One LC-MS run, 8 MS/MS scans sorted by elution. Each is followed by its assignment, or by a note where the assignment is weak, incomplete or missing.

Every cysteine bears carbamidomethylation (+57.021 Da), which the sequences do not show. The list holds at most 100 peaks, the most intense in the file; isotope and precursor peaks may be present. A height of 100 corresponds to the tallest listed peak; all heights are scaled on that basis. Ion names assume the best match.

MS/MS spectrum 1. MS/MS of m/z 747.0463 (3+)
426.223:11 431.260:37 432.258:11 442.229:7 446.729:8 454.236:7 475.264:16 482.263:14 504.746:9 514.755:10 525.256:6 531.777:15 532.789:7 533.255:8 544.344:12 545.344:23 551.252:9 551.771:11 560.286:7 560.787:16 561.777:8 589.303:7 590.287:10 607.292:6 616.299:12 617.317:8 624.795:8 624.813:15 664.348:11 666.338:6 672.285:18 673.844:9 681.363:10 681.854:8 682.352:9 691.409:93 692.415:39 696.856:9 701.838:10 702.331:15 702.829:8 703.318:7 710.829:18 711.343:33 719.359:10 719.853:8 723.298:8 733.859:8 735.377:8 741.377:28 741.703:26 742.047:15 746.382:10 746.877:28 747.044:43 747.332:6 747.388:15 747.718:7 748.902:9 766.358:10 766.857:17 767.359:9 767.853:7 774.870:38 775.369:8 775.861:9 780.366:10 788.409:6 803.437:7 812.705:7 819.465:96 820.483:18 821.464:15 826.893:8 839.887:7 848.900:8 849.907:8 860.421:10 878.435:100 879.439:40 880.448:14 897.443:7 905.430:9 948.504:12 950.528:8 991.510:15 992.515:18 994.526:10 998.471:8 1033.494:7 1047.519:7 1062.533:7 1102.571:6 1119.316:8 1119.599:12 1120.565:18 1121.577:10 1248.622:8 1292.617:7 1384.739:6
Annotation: none made
Match: not identified

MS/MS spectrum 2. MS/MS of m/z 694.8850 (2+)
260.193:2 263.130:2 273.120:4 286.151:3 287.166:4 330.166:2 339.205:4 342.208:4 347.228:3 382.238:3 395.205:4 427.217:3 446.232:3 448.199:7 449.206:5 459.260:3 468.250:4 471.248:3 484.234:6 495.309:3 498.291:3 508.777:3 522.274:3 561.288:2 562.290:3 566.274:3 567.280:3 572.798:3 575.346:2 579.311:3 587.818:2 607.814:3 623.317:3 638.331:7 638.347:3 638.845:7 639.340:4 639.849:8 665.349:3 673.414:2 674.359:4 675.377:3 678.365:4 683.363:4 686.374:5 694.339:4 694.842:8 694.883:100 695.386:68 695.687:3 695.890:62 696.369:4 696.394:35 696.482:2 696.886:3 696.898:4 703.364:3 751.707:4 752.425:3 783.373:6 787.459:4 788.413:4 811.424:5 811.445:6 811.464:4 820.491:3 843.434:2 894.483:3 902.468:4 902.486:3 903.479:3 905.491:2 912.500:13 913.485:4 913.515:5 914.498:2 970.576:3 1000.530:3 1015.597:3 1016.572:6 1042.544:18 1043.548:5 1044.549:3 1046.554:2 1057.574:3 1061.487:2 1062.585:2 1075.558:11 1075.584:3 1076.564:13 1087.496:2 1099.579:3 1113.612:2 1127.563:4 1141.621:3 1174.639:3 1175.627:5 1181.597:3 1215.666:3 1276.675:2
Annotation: {"347.228": "y3", "459.260": "b4-H2O", "484.234": "y4", "579.311": "y5-H2O", "587.818": "y10^2", "638.347": "y11^2", "686.374": "p-NH3^2", "694.883": "p^2", "695.386": "p^2 iso1", "695.890": "p^2 iso2", "696.394": "p^2 iso3", "811.445": "y7", "894.483": "y8-H2O", "912.500": "y8", "1042.544": "b9", "1043.548": "b9 iso1", "1044.549": "b9 iso2", "1057.574": "y9-H2O", "1075.558": "y9", "1076.564": "y9 iso1", "1113.612": "a10", "1141.621": "b10", "1174.639": "y10"}
Match: LTVYTTLIDVTK plus a sodium ion in place of a proton (+21.982 Da), site not determined
Est. probability: 90%
Close rivals: none found
Protein's organism: Homo sapiens

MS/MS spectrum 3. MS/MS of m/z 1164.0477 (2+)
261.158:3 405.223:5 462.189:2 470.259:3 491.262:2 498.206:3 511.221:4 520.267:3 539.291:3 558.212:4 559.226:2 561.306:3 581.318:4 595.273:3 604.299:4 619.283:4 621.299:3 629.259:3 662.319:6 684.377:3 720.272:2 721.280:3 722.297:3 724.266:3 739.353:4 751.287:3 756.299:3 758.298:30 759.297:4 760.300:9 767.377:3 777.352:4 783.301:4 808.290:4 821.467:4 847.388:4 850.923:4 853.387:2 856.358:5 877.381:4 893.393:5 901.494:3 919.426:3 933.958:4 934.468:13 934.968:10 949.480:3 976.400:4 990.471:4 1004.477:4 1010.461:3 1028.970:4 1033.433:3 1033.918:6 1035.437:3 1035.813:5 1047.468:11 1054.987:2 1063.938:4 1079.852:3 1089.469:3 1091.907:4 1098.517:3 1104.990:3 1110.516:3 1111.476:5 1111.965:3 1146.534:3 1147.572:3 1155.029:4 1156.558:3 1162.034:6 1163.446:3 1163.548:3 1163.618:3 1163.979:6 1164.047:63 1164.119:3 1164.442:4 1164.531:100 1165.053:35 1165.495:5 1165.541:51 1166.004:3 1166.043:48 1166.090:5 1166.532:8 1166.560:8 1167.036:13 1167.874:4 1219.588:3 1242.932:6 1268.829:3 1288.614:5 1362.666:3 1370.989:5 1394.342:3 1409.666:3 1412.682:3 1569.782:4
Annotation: {"558.212": "b5", "604.299": "y5", "629.259": "b6", "758.298": "b7", "759.297": "b7 iso1", "847.388": "y8", "933.958": "y19^2", "1047.468": "y10", "1098.517": "y22^2", "1110.516": "b11", "1146.534": "y11", "1155.029": "p-H2O^2", "1164.047": "p^2", "1288.614": "y13", "1409.666": "b14", "1569.782": "y16"}
Match: MEAEPAEPLAAAVEAAN[Deamidated]GAEQTR
Est. probability: 75%
Close rivals: MEAEPAEPLAAAVEAANGAEQ[Deamidated]TR, 20%
Localization is not certain.
Protein's organism: Homo sapiens

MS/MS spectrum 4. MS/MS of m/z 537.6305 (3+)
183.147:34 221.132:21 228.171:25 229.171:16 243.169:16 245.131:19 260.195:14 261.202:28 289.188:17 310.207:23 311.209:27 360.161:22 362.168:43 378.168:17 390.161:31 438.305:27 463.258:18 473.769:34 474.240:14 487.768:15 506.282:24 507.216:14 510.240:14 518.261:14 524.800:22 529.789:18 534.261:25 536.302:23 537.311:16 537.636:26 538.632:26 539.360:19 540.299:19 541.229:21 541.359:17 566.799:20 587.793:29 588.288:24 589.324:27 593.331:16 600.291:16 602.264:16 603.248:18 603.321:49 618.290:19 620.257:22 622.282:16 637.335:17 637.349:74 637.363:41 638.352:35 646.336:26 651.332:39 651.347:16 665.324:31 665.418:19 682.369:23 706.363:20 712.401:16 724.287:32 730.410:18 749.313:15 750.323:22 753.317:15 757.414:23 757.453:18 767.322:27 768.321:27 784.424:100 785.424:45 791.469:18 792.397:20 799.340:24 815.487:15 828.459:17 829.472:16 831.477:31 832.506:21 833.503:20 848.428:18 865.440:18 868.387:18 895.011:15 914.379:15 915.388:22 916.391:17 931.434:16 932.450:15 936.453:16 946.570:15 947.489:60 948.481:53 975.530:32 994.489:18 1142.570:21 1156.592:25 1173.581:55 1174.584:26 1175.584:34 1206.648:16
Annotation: {"183.147": "a2", "243.169": "y2-NH3", "260.195": "y2", "310.207": "b3", "390.161": "internal-PEY", "438.305": "b4", "474.240": "y7^2", "487.768": "b8^2", "518.261": "internal-KPEY", "529.789": "b9-NH3^2", "541.229": "internal-EYFT", "637.349": "y5", "638.352": "y5 iso1", "651.347": "y10^2", "757.414": "y12^2", "767.322": "internal-PEYFTE", "784.424": "y6", "785.424": "y6 iso1", "947.489": "y7", "1173.581": "y9", "1174.584": "y9 iso1", "1175.584": "y9 iso2"}
Match: PIVKPEYFTEFLK
Est. probability: 99%
Close rivals: none found
Monoisotopic mass: 1609.8756 Da
Protein's organism: Homo sapiens

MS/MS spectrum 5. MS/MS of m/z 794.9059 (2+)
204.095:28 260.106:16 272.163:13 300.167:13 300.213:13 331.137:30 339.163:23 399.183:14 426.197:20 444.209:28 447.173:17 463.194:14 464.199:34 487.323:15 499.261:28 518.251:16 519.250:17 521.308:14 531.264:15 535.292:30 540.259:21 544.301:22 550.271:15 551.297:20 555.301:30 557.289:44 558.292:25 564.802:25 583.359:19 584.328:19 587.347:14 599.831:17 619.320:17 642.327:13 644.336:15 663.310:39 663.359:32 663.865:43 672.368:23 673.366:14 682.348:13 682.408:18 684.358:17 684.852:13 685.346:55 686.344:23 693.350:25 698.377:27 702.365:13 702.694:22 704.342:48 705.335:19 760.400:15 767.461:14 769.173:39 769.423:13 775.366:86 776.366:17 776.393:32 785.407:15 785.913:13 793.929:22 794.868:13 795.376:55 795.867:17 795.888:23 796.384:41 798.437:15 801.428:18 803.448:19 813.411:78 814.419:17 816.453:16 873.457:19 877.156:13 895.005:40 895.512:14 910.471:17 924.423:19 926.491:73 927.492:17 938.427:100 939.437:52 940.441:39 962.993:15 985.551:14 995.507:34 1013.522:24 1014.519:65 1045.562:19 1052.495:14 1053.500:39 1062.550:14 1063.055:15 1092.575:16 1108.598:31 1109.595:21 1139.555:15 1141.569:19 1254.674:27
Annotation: {"204.095": "y2", "426.197": "b4-H2O", "444.209": "b4", "463.194": "y4", "540.259": "b5-NH3", "557.289": "b5", "558.292": "b5 iso1", "663.310": "y6", "685.346": "b6", "686.344": "b6 iso1", "776.393": "y7", "785.407": "a7", "813.411": "b7", "814.419": "b7 iso1", "926.491": "b8", "927.492": "b8 iso1", "995.507": "b9-H2O", "1013.522": "b9", "1108.598": "b10-H2O", "1109.595": "b10-H2O iso1", "1254.674": "b11"}
Match: QTDVLQQLSIQMAN
Est. probability: 99%
Close rivals: none found
Monoisotopic mass: 1587.7927 Da
Protein's organism: Homo sapiens

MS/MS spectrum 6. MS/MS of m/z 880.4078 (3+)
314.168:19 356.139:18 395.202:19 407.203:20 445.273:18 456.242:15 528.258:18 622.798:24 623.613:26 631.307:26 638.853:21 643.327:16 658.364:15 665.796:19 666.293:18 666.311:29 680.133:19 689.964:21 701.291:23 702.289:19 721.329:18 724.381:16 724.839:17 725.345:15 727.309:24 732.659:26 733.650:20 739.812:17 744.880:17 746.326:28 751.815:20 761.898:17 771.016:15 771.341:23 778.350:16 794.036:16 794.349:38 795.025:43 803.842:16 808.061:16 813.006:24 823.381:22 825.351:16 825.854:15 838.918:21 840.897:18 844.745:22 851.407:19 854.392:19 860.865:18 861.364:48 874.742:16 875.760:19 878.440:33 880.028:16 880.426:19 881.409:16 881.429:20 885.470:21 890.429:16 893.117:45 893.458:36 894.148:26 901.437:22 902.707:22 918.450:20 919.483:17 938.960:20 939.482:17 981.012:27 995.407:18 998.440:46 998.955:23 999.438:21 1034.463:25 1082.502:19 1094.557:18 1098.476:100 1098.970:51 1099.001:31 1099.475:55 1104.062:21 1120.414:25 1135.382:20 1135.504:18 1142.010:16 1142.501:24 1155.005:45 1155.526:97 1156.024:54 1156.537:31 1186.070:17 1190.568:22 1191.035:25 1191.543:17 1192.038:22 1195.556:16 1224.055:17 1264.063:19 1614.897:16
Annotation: {"314.168": "y3-NH3", "356.139": "b3", "701.291": "b12^2", "751.815": "b13^2", "825.351": "b14^2", "825.854": "b14^2 iso1", "860.865": "b15^2", "874.742": "p-NH3^3", "919.483": "y8", "998.440": "b17^2", "1098.476": "b19^2", "1098.970": "b19^2 iso1", "1099.475": "b19^2 iso2", "1155.005": "b20^2"}
Match: PEEVHHGEEEVETFAFQAEIAQL
Est. probability: 90%
Close rivals: none found
Monoisotopic mass: 2638.2187 Da

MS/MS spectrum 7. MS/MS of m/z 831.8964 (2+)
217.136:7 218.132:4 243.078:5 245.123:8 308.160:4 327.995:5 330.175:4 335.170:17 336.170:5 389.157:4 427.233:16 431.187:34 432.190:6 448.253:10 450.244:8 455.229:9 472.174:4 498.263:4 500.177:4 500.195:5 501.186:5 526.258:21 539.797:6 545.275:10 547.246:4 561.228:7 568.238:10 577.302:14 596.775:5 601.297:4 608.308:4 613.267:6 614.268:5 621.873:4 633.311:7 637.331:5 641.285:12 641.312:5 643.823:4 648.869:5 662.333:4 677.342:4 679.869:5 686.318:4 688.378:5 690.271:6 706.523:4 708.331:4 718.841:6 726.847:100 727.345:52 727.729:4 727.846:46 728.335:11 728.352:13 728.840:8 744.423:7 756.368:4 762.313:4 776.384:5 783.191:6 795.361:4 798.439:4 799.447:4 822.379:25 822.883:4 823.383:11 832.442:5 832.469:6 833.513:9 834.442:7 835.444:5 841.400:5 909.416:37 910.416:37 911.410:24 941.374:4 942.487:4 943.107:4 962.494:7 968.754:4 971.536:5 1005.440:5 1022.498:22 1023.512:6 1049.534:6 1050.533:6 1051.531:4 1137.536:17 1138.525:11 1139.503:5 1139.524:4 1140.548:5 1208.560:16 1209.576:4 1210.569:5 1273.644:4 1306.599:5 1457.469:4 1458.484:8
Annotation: {"308.160": "b3", "335.170": "y3", "336.170": "y3 iso1", "427.233": "a4", "448.253": "y4", "455.229": "b4", "526.258": "b5", "577.302": "y5", "641.285": "b6", "708.331": "y6", "726.847": "y13^2", "727.345": "y13^2 iso1", "727.846": "y13^2 iso2", "728.352": "y13^2 iso3", "776.384": "y14^2", "822.379": "y7", "823.383": "y7 iso1", "841.400": "b8", "909.416": "y8", "910.416": "y8 iso1", "1022.498": "y9", "1137.536": "y10", "1208.560": "y11"}
Match: [Glu->pyro-Glu]-EVPFADLSNMEIGMK
Est. probability: 90%
Close rivals: none found
Monoisotopic mass: 1661.7793 Da
Protein's organism: Homo sapiens

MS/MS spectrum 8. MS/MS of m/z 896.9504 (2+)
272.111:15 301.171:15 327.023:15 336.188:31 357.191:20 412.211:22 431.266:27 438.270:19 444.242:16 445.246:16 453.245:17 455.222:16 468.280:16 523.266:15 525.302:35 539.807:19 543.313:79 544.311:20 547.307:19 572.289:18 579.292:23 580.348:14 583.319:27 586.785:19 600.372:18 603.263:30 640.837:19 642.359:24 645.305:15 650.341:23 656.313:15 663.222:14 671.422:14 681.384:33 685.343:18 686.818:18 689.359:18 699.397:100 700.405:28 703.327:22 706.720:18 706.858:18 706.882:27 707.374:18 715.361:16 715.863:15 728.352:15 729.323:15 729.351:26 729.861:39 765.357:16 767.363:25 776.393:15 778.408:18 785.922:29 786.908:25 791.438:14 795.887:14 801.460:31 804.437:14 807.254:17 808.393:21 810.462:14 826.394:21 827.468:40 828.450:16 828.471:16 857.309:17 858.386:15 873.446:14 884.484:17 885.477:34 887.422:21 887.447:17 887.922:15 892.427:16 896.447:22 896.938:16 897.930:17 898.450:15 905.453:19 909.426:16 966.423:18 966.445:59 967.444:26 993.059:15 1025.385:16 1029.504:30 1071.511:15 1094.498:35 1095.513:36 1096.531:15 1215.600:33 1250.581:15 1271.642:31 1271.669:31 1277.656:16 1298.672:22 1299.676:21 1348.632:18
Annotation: {"336.188": "y3", "357.191": "internal-GWL", "444.242": "b5", "525.302": "b6-H2O", "543.313": "b6", "544.311": "b6 iso1", "579.292": "y5", "681.384": "b8-H2O", "699.397": "b8", "700.405": "b8 iso1", "765.357": "y6", "827.468": "b9", "828.471": "b9 iso1", "884.484": "b10", "909.426": "y8", "966.445": "y9", "967.444": "y9 iso1", "1094.498": "y10", "1250.581": "y12", "1271.642": "b14"}
Match: LTAASVGVQGSGWGWLGF
Est. probability: 99%
Close rivals: none found
Monoisotopic mass: 1791.8944 Da
Protein's organism: Homo sapiens

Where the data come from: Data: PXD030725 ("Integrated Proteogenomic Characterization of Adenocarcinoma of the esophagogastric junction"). The biological source of the sample is Homo sapiens. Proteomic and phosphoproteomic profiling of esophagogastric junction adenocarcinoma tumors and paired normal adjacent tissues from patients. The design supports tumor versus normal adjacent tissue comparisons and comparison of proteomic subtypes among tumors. Conditions of this sample: material: esophagogastric junction tissue. The protein sample was treated with trypsin for digestion. Spectra were acquired on autoflex.